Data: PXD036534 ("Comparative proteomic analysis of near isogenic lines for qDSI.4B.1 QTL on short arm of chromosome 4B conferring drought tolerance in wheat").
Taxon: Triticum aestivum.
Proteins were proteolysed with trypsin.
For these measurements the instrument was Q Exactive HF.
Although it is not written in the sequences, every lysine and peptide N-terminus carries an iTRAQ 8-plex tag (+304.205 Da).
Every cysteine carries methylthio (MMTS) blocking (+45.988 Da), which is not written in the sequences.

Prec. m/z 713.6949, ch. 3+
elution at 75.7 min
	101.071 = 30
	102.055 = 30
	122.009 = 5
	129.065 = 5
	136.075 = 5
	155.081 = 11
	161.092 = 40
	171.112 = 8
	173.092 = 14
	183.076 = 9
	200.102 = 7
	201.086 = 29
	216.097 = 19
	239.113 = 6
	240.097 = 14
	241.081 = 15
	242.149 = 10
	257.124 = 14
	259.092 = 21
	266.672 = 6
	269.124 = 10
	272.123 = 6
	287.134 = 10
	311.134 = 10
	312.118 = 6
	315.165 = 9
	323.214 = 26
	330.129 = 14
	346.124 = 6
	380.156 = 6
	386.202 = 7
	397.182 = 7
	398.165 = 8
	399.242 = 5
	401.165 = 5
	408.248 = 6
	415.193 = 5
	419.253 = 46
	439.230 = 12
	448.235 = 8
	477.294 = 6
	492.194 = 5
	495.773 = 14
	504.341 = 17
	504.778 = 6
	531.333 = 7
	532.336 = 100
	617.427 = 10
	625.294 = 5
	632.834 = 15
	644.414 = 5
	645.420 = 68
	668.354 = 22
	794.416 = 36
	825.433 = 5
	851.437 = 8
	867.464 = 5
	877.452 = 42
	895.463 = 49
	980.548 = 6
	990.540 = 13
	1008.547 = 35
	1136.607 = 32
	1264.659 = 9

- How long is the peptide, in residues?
  A total of 17 residues.

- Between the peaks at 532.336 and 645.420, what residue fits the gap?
  That is a gap of 113.084, so it matches leucine or isoleucine (L/I) (residue mass 113.084).

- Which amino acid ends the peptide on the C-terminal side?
  A, that is, alanine.

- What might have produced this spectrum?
  1) NLICTLQQASQVAEEAA (confidence 0.99)

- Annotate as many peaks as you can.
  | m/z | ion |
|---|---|
| 101.071 | immonium Q |
| 102.055 | immonium E |
| 161.092 | y(2)+ |
| 171.112 | int VA |
| 173.092 | int AE-CO |
| 183.076 | int AE-H2O |
| 200.102 | int QA |
| 201.086 | int AE |
| 216.097 | int SQ |
| 241.081 | int EE-H2O |
| 242.149 | int LQ |
| 257.124 | int QQ |
| 259.092 | int EE |
| 269.124 | int QAS-H2O |
| 272.123 | y(3)-H2O+ |
| 287.134 | int QAS |
| 312.118 | int AEE-H2O |
| 315.165 | int SQV |
| 330.129 | int AEE |
| 386.202 | int ASQV |
| 401.165 | y(4)-H2O+ |
| 415.193 | int QQAS |
| 419.253 | b(1)+ |
| 492.194 | int CTLQ |
| 504.341 | a(2)+ |
| 532.336 | b(2)+ |
| 617.427 | a(3)+ |
| 645.420 | b(3)+ |
| 794.416 | b(4)+ |
| 867.464 | a(5)+ |
| 877.452 | b(5)-H2O+ |
| 895.463 | b(5)+ |
| 980.548 | a(6)+ |
| 990.540 | b(6)-H2O+ |
| 1008.547 | b(6)+ |
| 1136.607 | b(7)+ |
| 1264.659 | b(8)+ |

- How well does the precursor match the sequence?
  Calculated m/z 713.6958 implies an error of -1.2 ppm.

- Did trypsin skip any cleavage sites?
  No, none.

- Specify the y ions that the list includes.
  y2.

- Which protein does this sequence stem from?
  Glycine cleavage system P protein (LOC123070375, A0A9R1JUM5), residues 1011 to 1027 (shared; other genes: 2).